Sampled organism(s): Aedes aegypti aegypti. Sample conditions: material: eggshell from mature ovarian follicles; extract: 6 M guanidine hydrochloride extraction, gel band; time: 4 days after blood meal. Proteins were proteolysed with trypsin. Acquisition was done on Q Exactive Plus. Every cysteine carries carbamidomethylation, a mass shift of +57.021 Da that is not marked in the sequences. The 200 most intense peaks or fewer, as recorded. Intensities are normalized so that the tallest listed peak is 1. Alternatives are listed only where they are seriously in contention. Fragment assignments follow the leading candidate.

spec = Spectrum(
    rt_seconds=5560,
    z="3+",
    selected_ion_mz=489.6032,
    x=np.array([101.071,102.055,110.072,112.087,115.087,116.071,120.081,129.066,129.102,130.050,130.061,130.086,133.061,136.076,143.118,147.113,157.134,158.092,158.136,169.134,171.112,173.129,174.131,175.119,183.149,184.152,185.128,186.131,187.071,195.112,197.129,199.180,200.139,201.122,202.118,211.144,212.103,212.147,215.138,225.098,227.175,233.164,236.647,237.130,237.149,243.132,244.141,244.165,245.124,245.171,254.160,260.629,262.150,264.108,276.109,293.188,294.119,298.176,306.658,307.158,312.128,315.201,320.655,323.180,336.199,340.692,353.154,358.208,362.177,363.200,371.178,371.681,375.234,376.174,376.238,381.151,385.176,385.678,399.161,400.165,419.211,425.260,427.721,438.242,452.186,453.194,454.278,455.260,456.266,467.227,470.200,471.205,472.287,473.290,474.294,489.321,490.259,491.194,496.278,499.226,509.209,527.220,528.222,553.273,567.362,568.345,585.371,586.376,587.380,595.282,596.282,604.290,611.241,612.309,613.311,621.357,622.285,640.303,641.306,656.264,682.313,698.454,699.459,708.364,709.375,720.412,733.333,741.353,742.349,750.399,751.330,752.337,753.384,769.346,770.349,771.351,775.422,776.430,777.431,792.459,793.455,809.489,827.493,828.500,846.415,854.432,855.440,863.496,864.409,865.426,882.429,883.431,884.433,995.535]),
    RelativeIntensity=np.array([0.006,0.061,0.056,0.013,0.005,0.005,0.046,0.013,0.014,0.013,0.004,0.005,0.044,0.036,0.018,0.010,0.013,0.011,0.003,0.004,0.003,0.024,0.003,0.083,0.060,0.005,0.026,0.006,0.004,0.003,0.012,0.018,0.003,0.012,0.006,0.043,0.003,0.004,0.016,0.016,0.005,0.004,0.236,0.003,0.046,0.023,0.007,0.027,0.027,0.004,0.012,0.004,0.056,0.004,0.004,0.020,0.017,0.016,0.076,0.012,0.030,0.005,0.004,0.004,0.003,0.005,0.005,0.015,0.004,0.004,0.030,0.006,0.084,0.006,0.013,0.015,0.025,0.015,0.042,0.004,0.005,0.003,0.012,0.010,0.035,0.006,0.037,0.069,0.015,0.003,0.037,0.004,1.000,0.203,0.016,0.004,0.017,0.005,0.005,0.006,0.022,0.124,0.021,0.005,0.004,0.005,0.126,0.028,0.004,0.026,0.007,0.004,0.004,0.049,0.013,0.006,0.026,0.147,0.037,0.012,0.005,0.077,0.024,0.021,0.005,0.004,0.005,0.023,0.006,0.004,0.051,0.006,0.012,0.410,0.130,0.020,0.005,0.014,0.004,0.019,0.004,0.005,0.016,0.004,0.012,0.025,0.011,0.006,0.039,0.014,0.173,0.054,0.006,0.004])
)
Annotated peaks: 175.119 is y1, 262.150 is y2, 375.234 is y3, 472.287 is y4, 236.647 is y4++, 585.371 is y5, 293.188 is y5++, 698.454 is y6, 827.493 is y7, 312.128 is b3, 399.161 is b4, 470.200 is b5, 527.220 is b6, 640.303 is b7, 320.655 is b7++, 769.346 is b8, 385.176 is b8++, 882.429 is b9, 158.092 is y1-NH3, 244.141 is y2-H2O, 245.124 is y2-NH3, 358.208 is y3-NH3, 454.278 is y4-H2O, 455.260 is y4-NH3, 567.362 is y5-H2O, 568.345 is y5-NH3, 809.489 is y7-H2O, 294.119 is b3-H2O, 381.151 is b4-H2O, 452.186 is b5-H2O, 509.209 is b6-H2O, 751.330 is b8-H2O, 376.174 is b8-H2O++, 499.226 is a6, 612.309 is a7, 741.353 is a8, 854.432 is a9, 101.071 is internal AG-CO, 129.066 is internal AG, 143.118 is internal GI-CO, 171.112 is internal GI, 173.129 is internal LS-CO, 183.149 is internal LP-CO, 199.180 is internal LL-CO, 201.122 is internal LS, 211.144 is internal LP, 215.138 is internal IE-CO, 225.098 is internal SH, 227.175 is internal LL, 243.132 is internal IE, 298.176 is internal PLS, 353.154 is internal HSAG, 102.055 is E immonium, 110.072 is H immonium, 112.087 is R-NH3 immonium, 174.131 is internal LS-CO isotope, 184.152 is internal LP-CO isotope, 212.147 is internal LP isotope, 237.149 is y4++ isotope, 376.238 is y3 isotope, 385.678 is b8++ isotope, 400.165 is b4 isotope, 453.194 is b5-H2O isotope, 456.266 is y4-NH3 isotope, 471.205 is b5 isotope, 473.290 is y4 isotope, 474.294 is y4 2nd isotope, 528.222 is b6 isotope, 586.376 is y5 isotope, 587.380 is y5 2nd isotope, 613.311 is a7 isotope, 641.306 is b7 isotope, 699.459 is y6 isotope, 752.337 is b8-H2O isotope, 770.349 is b8 isotope, 771.351 is b8 2nd isotope, 828.500 is y7 isotope, 855.440 is a9 isotope, 883.431 is b9 isotope, 884.433 is b9 2nd isotope
First choice: SSHSAGIELLPLSR
Estimated confidence: high
PTMs: none | Chemical formula: C63H107N19O21 | Calculated monoisotopic mass: 1465.7889 Da | Precursor error: -0.8 ppm | Intensity explained: 84% | Bond coverage: 11 of 13 | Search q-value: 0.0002 | Neutral mass: 1465.788 Da